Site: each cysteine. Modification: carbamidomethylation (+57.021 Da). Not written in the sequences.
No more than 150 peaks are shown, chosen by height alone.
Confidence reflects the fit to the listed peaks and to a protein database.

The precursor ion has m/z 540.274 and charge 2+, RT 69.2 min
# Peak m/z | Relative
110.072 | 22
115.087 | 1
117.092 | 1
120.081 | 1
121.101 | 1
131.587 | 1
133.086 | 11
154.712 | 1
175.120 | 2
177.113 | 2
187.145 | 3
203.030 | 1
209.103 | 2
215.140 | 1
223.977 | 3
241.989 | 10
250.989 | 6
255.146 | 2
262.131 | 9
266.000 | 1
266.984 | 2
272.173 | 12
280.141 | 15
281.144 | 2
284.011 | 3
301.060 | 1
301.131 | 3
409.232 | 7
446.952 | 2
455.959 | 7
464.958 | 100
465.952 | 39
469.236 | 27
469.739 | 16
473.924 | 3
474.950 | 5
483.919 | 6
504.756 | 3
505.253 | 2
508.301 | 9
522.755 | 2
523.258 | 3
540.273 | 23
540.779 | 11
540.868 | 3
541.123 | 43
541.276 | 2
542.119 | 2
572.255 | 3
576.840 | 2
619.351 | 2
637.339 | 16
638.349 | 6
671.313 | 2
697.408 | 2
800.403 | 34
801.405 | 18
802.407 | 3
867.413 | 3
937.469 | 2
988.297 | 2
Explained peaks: 175.12 (y1); 272.17 (y2); 409.23 (y3); 508.30 (y4); 637.34 (y5); 800.40 (y6); 937.47 (y7); 469.24 (y7(2+)); 504.76 (y8(2+)); 280.14 (b3); 572.26 (b5); 671.31 (b6); 255.15 (y2-NH3); 262.13 (b3-H2O); 115.09 (a2); 540.27 (p(2+)); 209.10 (internal-AH); 301.13 (internal-HY); 110.07 (imm. H); 281.14 (b3 M+1); 469.74 (y7(2+) M+1); 505.25 (y8(2+) M+1); 540.78 (p(2+) M+1); 541.28 (p(2+) M+2); 801.41 (y6 M+1); 802.41 (y6 M+2)
Best candidate: AAHYEVHPR (very strong, 99%)
Chemical formula: C48H70N16O13
Monoisotopic mass: 1078.5308 Da
Matched intensity: 47%
Bonds covered: 8 of 8
From protein: Tumor necrosis factor ligand superfamily member 12 (TNFSF12, O43508)
Residues: 108-116
Residues whose order the peaks leave open: none

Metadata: In terms of species, the sample is from Homo sapiens. Method used for fragmentation: HCD.